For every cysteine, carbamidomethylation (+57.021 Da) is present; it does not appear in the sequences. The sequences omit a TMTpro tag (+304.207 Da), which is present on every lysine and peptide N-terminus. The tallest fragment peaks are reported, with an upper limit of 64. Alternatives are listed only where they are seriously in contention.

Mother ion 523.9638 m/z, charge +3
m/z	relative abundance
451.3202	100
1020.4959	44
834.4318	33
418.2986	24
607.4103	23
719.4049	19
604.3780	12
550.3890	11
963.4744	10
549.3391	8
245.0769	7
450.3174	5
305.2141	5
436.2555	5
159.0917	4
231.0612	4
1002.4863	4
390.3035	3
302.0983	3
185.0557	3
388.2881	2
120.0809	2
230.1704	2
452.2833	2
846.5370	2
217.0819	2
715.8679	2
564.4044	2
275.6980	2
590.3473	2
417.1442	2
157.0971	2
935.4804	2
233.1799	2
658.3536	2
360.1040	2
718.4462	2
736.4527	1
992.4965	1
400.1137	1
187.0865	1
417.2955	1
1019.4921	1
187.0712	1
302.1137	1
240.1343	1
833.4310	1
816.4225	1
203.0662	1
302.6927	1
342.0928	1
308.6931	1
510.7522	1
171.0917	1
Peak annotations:
mz,ion
451.3202,y1 +K
550.3890,y2 +V
275.6980,y2^2+
607.4103,y3 +G
736.4527,y4 +E
418.2986,b1 +L
604.3780,b2 +W
719.4049,b3 +D
834.4318,b4 +D
963.4744,b5 +E
1020.4959,b6 +G
718.4462,y4-18
816.4225,b4-18
1002.4863,b6-18
390.3035,a1
935.4804,a5
992.4965,a6
157.0971,int. GV
187.0712,int. EG
203.0662,int. DD-28
217.0819,int. DE-28
231.0612,int. DD
245.0769,int. DE
302.0983,int. DEG
302.1137,int. WD
342.0928,int. DDE-18
360.1040,int. DDE
159.0917,imm(W)
305.2141,whole tag
Best match: LWDDEGVK
ID confidence: 99%
Modified residues: only the fixed ones
Mass error: +0.0 ppm
Intensity explained: 86%
Backbone bonds with an ion: 7 of 7
Protein: Guanine nucleotide-binding protein G(olf) subunit alpha (Gnal, Q8CGK7)
Position in protein: 140-147
Organism: Mus musculus
Observed mass: 1568.870 Da

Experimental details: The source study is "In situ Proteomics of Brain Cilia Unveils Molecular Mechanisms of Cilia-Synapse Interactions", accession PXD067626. Species of origin: Mus musculus. Sample conditions: extract: streptavidin-enriched biotinylated proteins; fraction: fraction 5. The proteins had been digested by trypsin. These are HCD spectra.